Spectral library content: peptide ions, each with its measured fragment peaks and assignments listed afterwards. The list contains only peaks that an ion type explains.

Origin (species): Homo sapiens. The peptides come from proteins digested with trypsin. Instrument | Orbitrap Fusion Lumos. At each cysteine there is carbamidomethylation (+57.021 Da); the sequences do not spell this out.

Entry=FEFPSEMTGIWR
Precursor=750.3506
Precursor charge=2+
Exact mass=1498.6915
MZ  abundance %  assignment
175.119  9  y1+
185.091  8  int PS
217.134  8  int FP-CO
245.128  5  int FP
249.123  52  a2+
277.118  78  b2+
361.200  6  y2+
445.177  6  int PSEM
538.761  24  y9++
612.296  10  y10++
612.792  10  y10++ 13C
632.347  16  y5+
763.391  24  y6+
892.432  15  y7+
979.464  36  y8+
1058.505  6  y9-H2O+
1076.517  100  y9+
1223.582  23  y10+
How sure: near certain, 99%

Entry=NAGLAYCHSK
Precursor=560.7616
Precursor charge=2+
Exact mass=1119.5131
MZ  abundance %  assignment
110.071  13  H immonium
129.102  27  y1-H2O+
130.086  8  y1-NH3+
133.042  4  C(cam) immonium
136.076  6  Y immonium
143.117  11  int GL-CO
147.112  24  y1+
158.092  73  a2+
169.060  14  b2-NH3+
171.113  7  int GL
186.087  100  b2+
225.098  12  b3-H2O+
226.082  7  b3-NH3+
234.144  15  y2+
242.150  11  int AGL
243.109  52  b3+
298.096  12  int CH
328.196  5  a4+
339.165  4  b4-NH3+
353.193  10  y3-H2O+
356.193  9  b4+
371.204  30  y3+
383.171  10  y6++
385.128  4  int CHS
439.713  4  y7++
468.222  8  y8++
503.741  8  y9++
531.234  31  y4+
532.196  4  int AYCH
676.284  6  y5-H2O+
694.297  45  y5+
732.315  4  b7-H2O+
747.324  10  y6-H2O+
765.333  93  y6+
878.415  22  y7+
917.427  7  y8-H2O+
935.437  78  y8+
1006.484  6  y9+
How sure: near certain, 99%

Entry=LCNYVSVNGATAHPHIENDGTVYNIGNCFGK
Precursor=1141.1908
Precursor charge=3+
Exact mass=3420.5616
MZ  abundance %  assignment
204.134  11  y2+
235.119  13  int HP
246.127  18  a2+
250.118  27  int NY-CO
274.122  100  b2+
275.080  44  int CN
278.113  22  int NY
351.202  22  y3+
377.182  17  int NYV
388.164  78  b3+
438.143  56  int CNY
511.234  34  y4+
523.234  47  a4+
537.209  23  int CNYV
551.227  63  b4+
622.303  13  a5+
625.278  18  y5+
650.298  17  b5+
682.297  97  y6+
719.318  12  b6-H2O+
795.379  32  y7+
909.422  41  y8+
1017.980  15  y18++
1072.487  52  y9+
1077.501  13  y19-H2O++
1086.511  11  y19++
1236.570  16  y23++
1285.083  22  y24-NH3++
1293.594  27  y24++
1329.620  47  y12+
1343.109  16  y25++
1378.126  17  y26-NH3++
1386.642  66  y26++
1427.657  14  y27-NH3++
1436.172  29  y27++
1444.656  17  y13+
1558.690  17  y14+
How sure: near certain, 99%